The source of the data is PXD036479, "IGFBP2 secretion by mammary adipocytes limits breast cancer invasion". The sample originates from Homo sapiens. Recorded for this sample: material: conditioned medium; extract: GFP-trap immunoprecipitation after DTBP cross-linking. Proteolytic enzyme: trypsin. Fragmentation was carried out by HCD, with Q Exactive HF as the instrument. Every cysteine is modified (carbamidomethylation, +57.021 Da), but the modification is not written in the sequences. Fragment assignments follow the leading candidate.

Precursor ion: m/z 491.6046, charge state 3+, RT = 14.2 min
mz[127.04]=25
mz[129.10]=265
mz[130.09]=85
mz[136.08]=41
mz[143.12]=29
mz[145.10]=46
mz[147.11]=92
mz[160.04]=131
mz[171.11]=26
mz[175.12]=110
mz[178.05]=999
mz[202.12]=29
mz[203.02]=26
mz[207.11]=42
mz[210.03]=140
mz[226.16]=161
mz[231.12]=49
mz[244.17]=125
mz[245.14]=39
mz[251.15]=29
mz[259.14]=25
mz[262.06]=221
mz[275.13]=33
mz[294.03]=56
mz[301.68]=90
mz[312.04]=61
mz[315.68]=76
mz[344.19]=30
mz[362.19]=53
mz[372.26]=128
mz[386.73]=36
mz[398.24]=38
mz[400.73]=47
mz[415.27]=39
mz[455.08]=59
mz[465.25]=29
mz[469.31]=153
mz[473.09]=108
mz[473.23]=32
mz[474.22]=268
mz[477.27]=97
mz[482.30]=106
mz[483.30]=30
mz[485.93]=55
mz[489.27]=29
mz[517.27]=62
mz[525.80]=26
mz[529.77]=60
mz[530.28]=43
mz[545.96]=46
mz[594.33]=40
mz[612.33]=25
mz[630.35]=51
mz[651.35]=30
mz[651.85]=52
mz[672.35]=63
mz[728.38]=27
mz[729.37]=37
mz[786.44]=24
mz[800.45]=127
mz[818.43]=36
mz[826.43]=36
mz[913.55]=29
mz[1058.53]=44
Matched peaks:
- 147.11: y1 +K
- 415.27: y3 +PK[Carbamyl]
- 786.44: y6 +LEE
- 517.27: b5
- 259.14: b5++
- 630.35: b6 +L
- 315.68: b6++
- 344.19: b7++ +G
- 800.45: b8 +L
- 400.73: b8++
- 465.25: b9++ +E
- 1058.53: b10 +E
- 529.77: b10++
- 129.10: y1-H2O
- 130.09: y1-NH3
- 398.24: y3-NH3
- 826.43: y7-NH3
- 362.19: b4-H2O
- 612.33: b6-H2O
- 489.27: a5
- 485.93: prec-NH3+++
Sequences that fit:
#1 GGKHHLGLEEPK[Carbamyl]K, probability 70%
#2 [Carbamyl]-GGKHHLGLEEPKK, probability 15%
Localization is not certain.
Source protein: Insulin-like growth factor-binding protein 2 (IGFBP2, P18065)
Location: 205-217
Organism: Homo sapiens